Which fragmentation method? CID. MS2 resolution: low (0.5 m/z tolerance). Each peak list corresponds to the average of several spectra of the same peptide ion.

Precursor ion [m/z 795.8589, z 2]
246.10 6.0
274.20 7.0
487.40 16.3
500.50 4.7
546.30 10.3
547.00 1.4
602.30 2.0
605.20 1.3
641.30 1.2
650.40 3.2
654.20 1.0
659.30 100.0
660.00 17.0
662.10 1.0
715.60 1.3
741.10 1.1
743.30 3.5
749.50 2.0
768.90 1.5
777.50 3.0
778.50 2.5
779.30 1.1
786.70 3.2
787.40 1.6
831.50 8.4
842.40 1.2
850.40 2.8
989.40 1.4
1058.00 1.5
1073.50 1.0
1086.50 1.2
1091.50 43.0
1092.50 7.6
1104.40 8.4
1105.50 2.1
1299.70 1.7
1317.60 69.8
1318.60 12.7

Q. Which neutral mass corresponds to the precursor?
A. 1589.703 Da, which is the difference m/z − 1.00728 multiplied by 2.

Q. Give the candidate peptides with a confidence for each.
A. C[Carbamidomethyl]IPEPGSTFDPNEK
Chance of being right: 99%
Next best: none

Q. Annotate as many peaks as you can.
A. y4 at 487.40, y5 at 602.30, y6 at 749.50, y7 at 850.40, y10 at 1091.50, y10^2+ at 546.30, y12 at 1317.60, y12^2+ at 659.30, b2 at 274.20, b8 at 842.40, b10 at 1104.40, y12-H2O^2+ at 650.40, b10-H2O at 1086.50, a2 at 246.10, parent-H2O^2+ at 786.70, y10 isotope at 1092.50, b10 isotope at 1105.50, y12 isotope at 1318.60

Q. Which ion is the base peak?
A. Peak m/z 659.30 -> y12^2+: the last 12 residues (PEPGSTFDPNEK), charge 2+.

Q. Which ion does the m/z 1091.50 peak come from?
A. m/z 1091.50 is assigned as y10, that is, the last 10 residues (PGSTFDPNEK), charge 1+.

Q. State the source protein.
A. Mitochondrial import inner membrane translocase subunit tim13 (tim13, Q10481), residues 49 to 62.